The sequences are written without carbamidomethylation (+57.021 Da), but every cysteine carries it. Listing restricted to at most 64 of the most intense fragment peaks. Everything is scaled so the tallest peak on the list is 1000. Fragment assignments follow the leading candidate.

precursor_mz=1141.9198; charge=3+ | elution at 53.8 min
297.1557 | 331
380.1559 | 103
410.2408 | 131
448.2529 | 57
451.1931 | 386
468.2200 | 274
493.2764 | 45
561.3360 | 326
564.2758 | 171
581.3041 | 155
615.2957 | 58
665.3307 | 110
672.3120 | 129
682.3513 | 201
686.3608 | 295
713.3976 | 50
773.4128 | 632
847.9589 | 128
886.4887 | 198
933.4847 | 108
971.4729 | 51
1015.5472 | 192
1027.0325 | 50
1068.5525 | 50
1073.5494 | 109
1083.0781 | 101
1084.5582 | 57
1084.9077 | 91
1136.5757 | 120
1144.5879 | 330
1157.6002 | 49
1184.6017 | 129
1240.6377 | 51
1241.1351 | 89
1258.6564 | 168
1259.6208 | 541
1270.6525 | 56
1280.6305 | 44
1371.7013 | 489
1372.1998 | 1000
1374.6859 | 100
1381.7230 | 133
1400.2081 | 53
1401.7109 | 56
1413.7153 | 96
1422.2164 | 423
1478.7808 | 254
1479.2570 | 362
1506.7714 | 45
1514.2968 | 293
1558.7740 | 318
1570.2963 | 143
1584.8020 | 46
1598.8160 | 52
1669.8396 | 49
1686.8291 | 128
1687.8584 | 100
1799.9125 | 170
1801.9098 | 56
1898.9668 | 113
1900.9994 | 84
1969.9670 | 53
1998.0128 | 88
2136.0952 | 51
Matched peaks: {"448.2529": "y4", "561.3360": "y5", "773.4128": "y7", "886.4887": "y8", "1015.5472": "y9", "1144.5879": "y10", "1259.6208": "y11", "1558.7740": "y13", "1686.8291": "y14", "1799.9125": "y15", "1898.9668": "y16", "1136.5757": "y19^2", "1258.6564": "y21^2", "1371.7013": "y23^2", "1422.2164": "y24^2", "1478.7808": "y25^2", "1514.2968": "y26^2", "468.2200": "b5", "581.3041": "b6", "682.3513": "b7", "933.4847": "b17^2", "1083.0781": "b19^2", "1374.6859": "b24^2", "1669.8396": "y14-NH3", "1413.7153": "y24-NH3^2", "380.1559": "b4-NH3", "451.1931": "b5-NH3", "564.2758": "b6-NH3", "665.3307": "b7-NH3", "297.1557": "int. PQA", "410.2408": "int. PQAI", "1372.1998": "y23^2 13C"}
Top candidate: GNPQAITPEPFHHVVLQWLDEELPDLSVSR - very strong
Formula: C155H235N41O47
Error: +3.4 ppm
Intensity explained: 74%
Species: Homo sapiens
Order taken from the database: G1-Q4, P8-E9, P10-F11, H12-V14, W18-L19, S27-R30

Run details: The sample analysed here came from Homo sapiens. These are HCD spectra.